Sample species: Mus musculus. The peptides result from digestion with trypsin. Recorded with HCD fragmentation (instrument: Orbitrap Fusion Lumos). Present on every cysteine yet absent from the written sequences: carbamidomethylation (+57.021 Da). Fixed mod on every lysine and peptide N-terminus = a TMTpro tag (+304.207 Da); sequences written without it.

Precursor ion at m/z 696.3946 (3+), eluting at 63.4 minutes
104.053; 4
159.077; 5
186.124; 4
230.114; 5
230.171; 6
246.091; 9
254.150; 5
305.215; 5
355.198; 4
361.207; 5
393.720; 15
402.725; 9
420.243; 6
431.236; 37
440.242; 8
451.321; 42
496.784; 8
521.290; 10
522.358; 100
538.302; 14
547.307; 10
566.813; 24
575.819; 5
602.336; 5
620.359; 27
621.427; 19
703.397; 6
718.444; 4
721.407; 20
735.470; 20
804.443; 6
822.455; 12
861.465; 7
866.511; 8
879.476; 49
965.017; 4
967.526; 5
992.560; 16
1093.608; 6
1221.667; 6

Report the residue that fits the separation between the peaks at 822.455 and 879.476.
The distance between the peaks is 57.021, which fits the residue mass of glycine (G), 57.021.

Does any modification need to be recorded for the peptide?
Negative.

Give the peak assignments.
| m/z | ion |
|---|---|
| 451.321 | y(1)+ +K |
| 522.358 | y(2)+ +A |
| 621.427 | y(3)+ +V |
| 735.470 | y(4)+ +N |
| 866.511 | y(5)+ +M |
| 420.243 | b(1)+ +D |
| 521.290 | b(2)+ +T |
| 620.359 | b(3)+ +V |
| 721.407 | b(4)+ +T |
| 822.455 | b(5)+ +T |
| 879.476 | b(6)+ +G |
| 992.560 | b(7)+ +L |
| 1093.608 | b(8)+ +T |
| 1221.667 | b(10)+ +GA |
| 718.444 | y(4)-NH3+ |
| 703.397 | b(4)-H2O+ |
| 804.443 | b(5)-H2O+ |
| 861.465 | b(6)-H2O+ |
| 159.077 | TG internal |
| 230.114 | TGA internal |
| 246.091 | MN internal |
| 104.053 | Imm-M |
| 305.215 | intact tag |

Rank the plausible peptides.
1. DTVTTGLTGAMNVAK (0.99)

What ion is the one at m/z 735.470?
m/z 735.470 is due to y(4)+, that is, the last 4 residues (NVAK), charge 1+.